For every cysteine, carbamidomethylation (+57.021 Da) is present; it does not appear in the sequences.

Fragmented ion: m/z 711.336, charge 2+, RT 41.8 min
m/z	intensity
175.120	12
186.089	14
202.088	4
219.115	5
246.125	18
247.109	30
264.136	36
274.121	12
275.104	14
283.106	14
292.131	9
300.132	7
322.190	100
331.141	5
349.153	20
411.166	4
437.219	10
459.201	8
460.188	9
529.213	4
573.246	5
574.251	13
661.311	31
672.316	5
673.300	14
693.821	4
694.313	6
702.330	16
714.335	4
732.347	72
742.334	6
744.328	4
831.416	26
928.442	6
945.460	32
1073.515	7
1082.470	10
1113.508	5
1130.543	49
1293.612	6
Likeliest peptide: QYGQNVASHDFR, 99%
Mods: none | Molecular formula: C61H88N20O20 | Share of listed intensity explained: 83% | Backbone bonds with an ion: 10 of 11 | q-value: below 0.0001 | Species: Bombyx mori | Precursor neutral mass: 1420.657 Da | Order not fixed by the main ion series: S8-H9
Matched peaks: 175.120 (y(1)); 186.089 (int GQ); 264.136 (a(2)); 274.121 (b(2)-H2O); 275.104 (b(2)-NH3); 292.131 (b(2)); 300.132 (int GQN); 322.190 (y(2)); 331.141 (b(3)-H2O); 349.153 (b(3)); 411.166 (int ASHD); 437.219 (y(3)); 459.201 (b(4)-H2O); 460.188 (b(4)-NH3); 573.246 (b(5)-H2O); 661.311 (y(5)); 672.316 (b(6)-H2O); 673.300 (b(6)-NH3); 702.330 (parent-H2O 2+); 714.335 (y(6)-H2O); 732.347 (y(6)); 831.416 (y(7)); 928.442 (y(8)-NH3); 945.460 (y(8)); 1073.515 (y(9)); 1082.470 (b(10)-H2O); 1113.508 (y(10)-NH3); 1130.543 (y(10)); 1293.612 (y(11))

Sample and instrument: organism=Bombyx mori. The proteins underwent trypsin digestion. Run on Orbitrap Exploris 480, fragmented with HCD.